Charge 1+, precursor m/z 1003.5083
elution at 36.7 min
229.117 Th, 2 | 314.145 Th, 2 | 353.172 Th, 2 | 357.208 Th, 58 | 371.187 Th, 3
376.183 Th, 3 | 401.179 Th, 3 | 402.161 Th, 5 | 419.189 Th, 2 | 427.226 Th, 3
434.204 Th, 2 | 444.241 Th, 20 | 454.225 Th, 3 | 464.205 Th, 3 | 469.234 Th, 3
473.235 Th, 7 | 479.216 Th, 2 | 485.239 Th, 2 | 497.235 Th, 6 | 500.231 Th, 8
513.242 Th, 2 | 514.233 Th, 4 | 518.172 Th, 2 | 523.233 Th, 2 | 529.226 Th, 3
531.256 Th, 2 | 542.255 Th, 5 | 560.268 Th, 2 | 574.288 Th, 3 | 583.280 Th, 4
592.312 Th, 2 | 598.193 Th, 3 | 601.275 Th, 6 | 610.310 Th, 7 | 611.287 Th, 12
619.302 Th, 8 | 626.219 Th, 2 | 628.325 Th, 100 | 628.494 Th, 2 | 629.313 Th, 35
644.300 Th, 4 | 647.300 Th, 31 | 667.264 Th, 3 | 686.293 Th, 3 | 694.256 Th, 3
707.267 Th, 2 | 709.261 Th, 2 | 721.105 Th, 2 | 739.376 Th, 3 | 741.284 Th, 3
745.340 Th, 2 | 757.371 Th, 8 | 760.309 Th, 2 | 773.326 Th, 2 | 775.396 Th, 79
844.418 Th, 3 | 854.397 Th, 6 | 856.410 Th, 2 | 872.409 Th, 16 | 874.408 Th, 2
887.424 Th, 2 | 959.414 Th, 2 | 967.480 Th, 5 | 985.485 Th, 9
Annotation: 357.208 (y3 +PQL), 444.241 (y4 +S), 628.325 (y6 +PS), 775.396 (y7 +F), 229.117 (b2 +VE), 376.183 (b3 +F), 473.235 (b4 +P), 560.268 (b5 +S), 647.300 (b6 +S), 872.409 (b8 +PQ), 610.310 (y6-H2O), 542.255 (b5-H2O), 854.397 (b8-H2O), 619.302 (a6), 844.418 (a8), 985.485 (p-H2O), 419.189 (internal FPSS), 497.235 (internal PSSPQ)
Likeliest peptide: VEFPSSPQL (99%)
PTMs: none
Molecular formula: C46H70N10O15
Calculated mass: 1002.5022 Da
Mass error: -1.2 ppm
Matched intensity: 67%
Bonds covered: 6 of 8
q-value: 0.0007

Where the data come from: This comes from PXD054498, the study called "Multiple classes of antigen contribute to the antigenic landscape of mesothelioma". The sample analysed here came from Homo sapiens. The sample: material: pleural effusion cells; clinical group: epithelioid malignant pleural mesothelioma; extract: HLA class I peptides (W6/32 immunoprecipitation). No protease was used to prepare these peptides. Instrument used: Bruker Daltonics timsTOF series.